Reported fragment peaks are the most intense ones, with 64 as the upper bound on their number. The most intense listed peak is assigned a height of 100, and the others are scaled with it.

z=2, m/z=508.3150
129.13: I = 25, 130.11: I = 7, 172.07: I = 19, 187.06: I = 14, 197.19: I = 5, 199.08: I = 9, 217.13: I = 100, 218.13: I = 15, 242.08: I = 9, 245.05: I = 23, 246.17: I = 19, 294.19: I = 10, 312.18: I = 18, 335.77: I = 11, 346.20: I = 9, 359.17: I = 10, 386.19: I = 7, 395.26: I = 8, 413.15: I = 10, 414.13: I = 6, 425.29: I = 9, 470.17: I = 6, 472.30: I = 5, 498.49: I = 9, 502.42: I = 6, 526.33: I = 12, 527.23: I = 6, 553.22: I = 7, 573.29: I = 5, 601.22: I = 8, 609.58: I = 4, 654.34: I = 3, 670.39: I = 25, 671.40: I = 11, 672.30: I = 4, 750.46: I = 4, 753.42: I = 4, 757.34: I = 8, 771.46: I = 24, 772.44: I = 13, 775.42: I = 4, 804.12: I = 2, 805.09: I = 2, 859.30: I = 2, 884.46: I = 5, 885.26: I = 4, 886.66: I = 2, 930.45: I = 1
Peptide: MITPTIIKV
ID confidence: 99%
Mods: none
Theoretical neutral mass: 1014.6147 Da
Precursor error: +0.7 ppm
Matched intensity: 51%
Cleavages seen: 7 of 8
Residues the ladder does not order: K8-V9
Ions assigned:
a2	217.13
b2	245.05
y2	246.17
y6++	335.77
b3	346.20
y3	359.17
y7++	386.19
y4	472.30
y5	573.29
y6	670.39
y6 isotope	671.40
y7	771.46
y7 isotope	772.44
y8	884.46
y8 isotope	885.26

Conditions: Organism(s): Xenopus laevis. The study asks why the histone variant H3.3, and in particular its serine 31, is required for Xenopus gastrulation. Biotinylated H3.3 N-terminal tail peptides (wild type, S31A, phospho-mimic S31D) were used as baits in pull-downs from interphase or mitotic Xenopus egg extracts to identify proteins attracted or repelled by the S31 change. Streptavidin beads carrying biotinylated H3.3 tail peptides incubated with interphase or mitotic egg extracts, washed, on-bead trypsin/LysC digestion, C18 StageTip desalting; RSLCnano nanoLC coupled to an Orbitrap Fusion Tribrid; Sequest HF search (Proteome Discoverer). Sample conditions: material: egg extract; extract: biotinylated H3.3 N-terminal tail peptide pull-down, streptavidin beads. The proteins were cleaved with trypsin. Precursor fragmentation: HCD. Fragment masses are of low resolution, good to about 0.5 m/z.